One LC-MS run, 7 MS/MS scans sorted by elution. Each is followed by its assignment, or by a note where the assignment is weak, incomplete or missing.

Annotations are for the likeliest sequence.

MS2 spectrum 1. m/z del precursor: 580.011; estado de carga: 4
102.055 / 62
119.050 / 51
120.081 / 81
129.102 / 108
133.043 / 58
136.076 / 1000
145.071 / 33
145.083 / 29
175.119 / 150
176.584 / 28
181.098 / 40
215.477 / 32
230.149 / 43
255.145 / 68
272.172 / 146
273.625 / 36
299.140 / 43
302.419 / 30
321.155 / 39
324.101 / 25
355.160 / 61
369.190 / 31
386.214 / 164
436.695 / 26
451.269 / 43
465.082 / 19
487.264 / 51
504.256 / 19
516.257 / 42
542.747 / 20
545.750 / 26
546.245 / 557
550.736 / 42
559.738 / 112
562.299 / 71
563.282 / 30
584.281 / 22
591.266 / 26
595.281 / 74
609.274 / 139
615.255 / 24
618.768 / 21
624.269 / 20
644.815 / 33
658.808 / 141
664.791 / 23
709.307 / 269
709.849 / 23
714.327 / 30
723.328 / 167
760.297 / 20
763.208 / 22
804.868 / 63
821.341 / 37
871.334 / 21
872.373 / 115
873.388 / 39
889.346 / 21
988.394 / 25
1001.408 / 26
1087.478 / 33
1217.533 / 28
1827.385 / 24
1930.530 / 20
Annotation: y1 (175.119), y2 (272.172), y3 (386.214), y4 (546.245), y4^2+ (273.625), y5 (709.307), y5^2+ (355.160), y6 (872.373), y6^2+ (436.695), y7 (1001.408), y8^2+ (550.736), y10^2+ (664.791), b2 (230.149), b9^2+ (559.738), b10 (1217.533), b10^2+ (609.274), b11^2+ (658.808), b12^2+ (723.328), b13^2+ (804.868), b14^3+ (591.266), y2-NH3 (255.145), y3-NH3 (369.190), b12-H2O^2+ (714.327), int YC(+57.02) (324.101), E immonium (102.055), C(cam) immonium (133.043), Y immonium (136.076)
First choice: TKEEYGH(+57.02)SEVVEYYC(+57.02)NPR (prob. 45%); alternatively TKE(+57.02)EYGHSEVVEYYC(+57.02)NPR (prob. 5%); alternatively TKEE(+57.02)YGHSEVVEYYC(+57.02)NPR (prob. 5%); alternatively TKEEYGHSE(+57.02)VVEYYC(+57.02)NPR (prob. 5%)

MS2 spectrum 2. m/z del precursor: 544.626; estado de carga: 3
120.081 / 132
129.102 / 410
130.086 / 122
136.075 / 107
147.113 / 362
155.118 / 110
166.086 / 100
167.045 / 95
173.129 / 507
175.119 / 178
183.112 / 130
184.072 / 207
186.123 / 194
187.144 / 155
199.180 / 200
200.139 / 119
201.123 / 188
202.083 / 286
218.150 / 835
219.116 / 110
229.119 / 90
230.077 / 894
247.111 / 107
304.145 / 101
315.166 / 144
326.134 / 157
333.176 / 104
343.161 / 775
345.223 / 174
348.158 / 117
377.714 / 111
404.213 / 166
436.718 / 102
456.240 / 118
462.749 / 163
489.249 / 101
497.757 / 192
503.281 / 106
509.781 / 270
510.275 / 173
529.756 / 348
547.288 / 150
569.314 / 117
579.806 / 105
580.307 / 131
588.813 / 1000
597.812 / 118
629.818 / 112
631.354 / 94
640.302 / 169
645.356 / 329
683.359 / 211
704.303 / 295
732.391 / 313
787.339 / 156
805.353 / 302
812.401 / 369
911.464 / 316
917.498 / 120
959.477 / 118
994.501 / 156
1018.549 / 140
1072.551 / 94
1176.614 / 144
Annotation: y1 (147.113), y2 (218.150), y3 (333.176), y4 (404.213), y5 (503.281), y7 (732.391), y8 (917.498), y9 (1018.549), y9^2+ (509.781), y11 (1176.614), y11^2+ (588.813), y12^2+ (645.356), b2 (230.077), b3 (343.161), b4 (456.240), y1-H2O (129.102), y1-NH3 (130.086), y2-H2O (200.139), y2-NH3 (201.123), y10-NH3 (1072.551), y11-H2O^2+ (579.806), y11-NH3^2+ (580.307), b3-NH3 (326.134), a2 (202.083), a3 (315.166), int DL (229.119)
First choice: NDLISATK(+57.02)TQVADAK (prob. 90%)
Formula: C68H118N20O26
Order taken from the database: N1-D2, S5-A6, T9-Q10

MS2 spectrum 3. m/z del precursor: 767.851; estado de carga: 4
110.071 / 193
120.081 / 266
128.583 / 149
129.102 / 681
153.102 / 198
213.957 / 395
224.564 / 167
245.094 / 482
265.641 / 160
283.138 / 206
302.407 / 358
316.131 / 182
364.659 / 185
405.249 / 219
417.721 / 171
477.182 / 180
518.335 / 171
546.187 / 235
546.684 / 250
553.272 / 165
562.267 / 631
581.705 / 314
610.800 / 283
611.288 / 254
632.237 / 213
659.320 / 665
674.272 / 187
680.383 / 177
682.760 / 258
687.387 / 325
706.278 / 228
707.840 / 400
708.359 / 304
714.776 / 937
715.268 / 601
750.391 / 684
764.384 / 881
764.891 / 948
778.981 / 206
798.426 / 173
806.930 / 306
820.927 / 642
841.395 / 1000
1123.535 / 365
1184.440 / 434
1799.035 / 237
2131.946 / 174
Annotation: y10 (1184.440), y12^2+ (714.776), b4 (477.182), b6^2+ (316.131), b7^2+ (364.659), b8 (841.395), b11 (1123.535), b11^2+ (562.267), b12^2+ (610.800), b13^2+ (659.320), b14^2+ (707.840), b15^2+ (764.384), b16^2+ (820.927), b11-H2O^2+ (553.272), int PM(+15.99) (245.094), int PQG (283.138), int PPLP (405.249), int PPPLL (518.335), H immonium (110.071), F immonium (120.081), b15^2+ M+1 (764.891)
First choice: DHSHGPPLPQGPPPLLPM(+15.99)SC(+57.02)SSC(+57.02)QHATF (prob. 80%); alternatively DHSHGPPLPQGPPPLLP(+15.99)MSC(+57.02)SSC(+57.02)QHATF (prob. 5%)

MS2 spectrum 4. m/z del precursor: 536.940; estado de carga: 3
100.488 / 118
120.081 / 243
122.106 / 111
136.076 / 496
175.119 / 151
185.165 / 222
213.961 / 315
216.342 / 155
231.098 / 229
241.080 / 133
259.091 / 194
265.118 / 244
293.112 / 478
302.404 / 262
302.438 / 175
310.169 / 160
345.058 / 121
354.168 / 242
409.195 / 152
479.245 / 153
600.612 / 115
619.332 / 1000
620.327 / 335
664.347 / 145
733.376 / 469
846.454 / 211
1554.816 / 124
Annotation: y1 (175.119), y3 (409.195), y5 (619.332), y5^2+ (310.169), y6 (733.376), y7 (846.454), b2 (259.091), y8-H2O^2+ (479.245), b2-H2O (241.080), b3-H2O (354.168), a2 (231.098), int YE-CO (265.118), int YE (293.112), Y immonium (136.076)
First choice: EELVYELNPLD(-18.01)HR (prob. 85%)
Formula: C72H109N19O23
Order taken from the database: L3-E6, P9-L10, D11-H12

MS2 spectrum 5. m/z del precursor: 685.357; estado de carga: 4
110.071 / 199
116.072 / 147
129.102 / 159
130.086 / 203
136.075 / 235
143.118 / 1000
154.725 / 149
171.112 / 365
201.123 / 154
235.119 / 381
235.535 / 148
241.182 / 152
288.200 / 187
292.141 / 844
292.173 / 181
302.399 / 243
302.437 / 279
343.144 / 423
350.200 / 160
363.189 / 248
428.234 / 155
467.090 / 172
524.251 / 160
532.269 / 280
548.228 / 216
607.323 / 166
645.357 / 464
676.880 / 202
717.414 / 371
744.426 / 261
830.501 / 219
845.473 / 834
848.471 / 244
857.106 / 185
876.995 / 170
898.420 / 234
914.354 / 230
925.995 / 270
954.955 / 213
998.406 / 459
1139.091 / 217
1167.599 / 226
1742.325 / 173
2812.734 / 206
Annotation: y3 (363.189), y6 (717.414), y7 (830.501), y20^2+ (1139.091), b2 (171.112), b16^2+ (898.420), b17^2+ (954.955), y1-H2O (129.102), y1-NH3 (130.086), a2 (143.118), H immonium (110.071)
First choice: AVPH(+57.02)PDSQPDTIDHDLLLLQLSEK (prob. 15%); alternatively AVPHPDSQPDTIDH(+57.02)DLLLLQLSEK (prob. 15%)

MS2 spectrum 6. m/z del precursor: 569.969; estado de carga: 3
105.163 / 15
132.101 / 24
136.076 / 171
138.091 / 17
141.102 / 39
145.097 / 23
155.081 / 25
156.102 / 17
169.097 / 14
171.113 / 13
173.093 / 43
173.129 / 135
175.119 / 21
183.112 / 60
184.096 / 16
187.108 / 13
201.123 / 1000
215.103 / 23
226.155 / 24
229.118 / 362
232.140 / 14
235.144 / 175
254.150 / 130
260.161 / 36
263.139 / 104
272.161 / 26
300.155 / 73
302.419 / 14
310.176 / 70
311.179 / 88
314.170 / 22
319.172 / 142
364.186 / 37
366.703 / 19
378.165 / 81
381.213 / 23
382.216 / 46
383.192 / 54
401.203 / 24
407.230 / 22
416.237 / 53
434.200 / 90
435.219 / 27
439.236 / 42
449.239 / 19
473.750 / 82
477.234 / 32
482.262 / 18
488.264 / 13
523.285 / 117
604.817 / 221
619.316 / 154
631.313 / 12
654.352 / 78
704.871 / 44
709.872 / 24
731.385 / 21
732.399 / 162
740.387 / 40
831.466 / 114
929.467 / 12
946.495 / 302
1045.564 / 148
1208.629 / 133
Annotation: y1 (175.119), y2 (232.140), y3 (319.172), y4 (434.200), y5 (619.316), y6 (732.399), y6^2+ (366.703), y7 (831.466), y7^2+ (416.237), y8 (946.495), y8^2+ (473.750), y9 (1045.564), y9^2+ (523.285), y10 (1208.629), y10^2+ (604.817), y11^2+ (654.352), y12^2+ (704.871), y13^2+ (740.387), b2 (229.118), b3 (300.155), b4 (401.203), y7-H2O^2+ (407.230), y8-NH3 (929.467), y13-H2O^2+ (731.385), b4-H2O (383.192), b5-H2O (482.262), a2 (201.123), a3 (272.161), int AT-CO (145.097), int AT-H2O (155.081), int AT (173.093), int VD-CO (187.108), int VD (215.103), int VY-CO (235.144), int VY (263.139), int VDV (314.170), int TVY (364.186), int YVD (378.165), int VYVD (477.234), Y immonium (136.076)
First choice: DLATVYVDVLK(+57.02)DSGR (prob. 90%)
Formula: C74H122N20O26
Order taken from the database: D1-L2

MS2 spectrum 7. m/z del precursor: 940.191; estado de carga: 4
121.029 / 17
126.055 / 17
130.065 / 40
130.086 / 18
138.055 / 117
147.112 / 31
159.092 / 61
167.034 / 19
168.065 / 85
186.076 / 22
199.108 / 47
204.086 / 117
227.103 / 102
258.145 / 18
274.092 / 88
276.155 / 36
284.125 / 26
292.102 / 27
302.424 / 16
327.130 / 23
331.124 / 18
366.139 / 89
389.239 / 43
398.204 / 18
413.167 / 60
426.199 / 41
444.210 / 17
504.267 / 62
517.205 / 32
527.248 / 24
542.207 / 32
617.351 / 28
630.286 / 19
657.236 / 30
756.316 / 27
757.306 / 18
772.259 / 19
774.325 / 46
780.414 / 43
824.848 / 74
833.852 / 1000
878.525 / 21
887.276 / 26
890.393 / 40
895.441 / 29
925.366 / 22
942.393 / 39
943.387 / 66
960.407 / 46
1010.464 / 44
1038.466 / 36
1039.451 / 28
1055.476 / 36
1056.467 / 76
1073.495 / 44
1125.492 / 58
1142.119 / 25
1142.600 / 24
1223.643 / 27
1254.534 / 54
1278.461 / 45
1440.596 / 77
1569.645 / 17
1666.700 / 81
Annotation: y1 (147.112), y2 (276.155), y3 (389.239), y4 (504.267), y5 (617.351), y6 (780.414), y7 (895.441), y8 (1010.464), y9 (1125.492), y10 (1254.534), y12 (1440.596), y13 (1569.645), y14 (1666.700), y14^2+ (833.852), y15^2+ (890.393), y1-NH3 (130.086), y2-H2O (258.145), y14-H2O^2+ (824.848), int PE-CO (199.108), int PE (227.103), int PAD (284.125), int TND (331.124), int PEGE (413.167), int ENTV (444.210), int TNDW (517.205), int PEGEE (542.207), int PEGEED (657.236), W immonium (159.092)
First choice: PLLPADFHKENTVTNDWIPEGEEDDDYLDLEK (prob. 90%)
Formula: C167H245N39O60
Cleavage: one end was not made by the enzyme
Order taken from the database: P1-W17, G21-E22

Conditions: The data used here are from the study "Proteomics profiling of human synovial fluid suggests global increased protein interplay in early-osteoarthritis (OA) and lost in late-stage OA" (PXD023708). Sample: Homo sapiens. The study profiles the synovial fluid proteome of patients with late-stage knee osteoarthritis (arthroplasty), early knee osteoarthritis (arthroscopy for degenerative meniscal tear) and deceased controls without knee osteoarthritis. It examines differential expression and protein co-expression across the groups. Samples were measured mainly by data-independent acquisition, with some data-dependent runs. The sample: material: synovial fluid; clinical group: knee osteoarthritis. Protease: trypsin. Fragmentation by HCD; spectra measured on Q Exactive HF-X.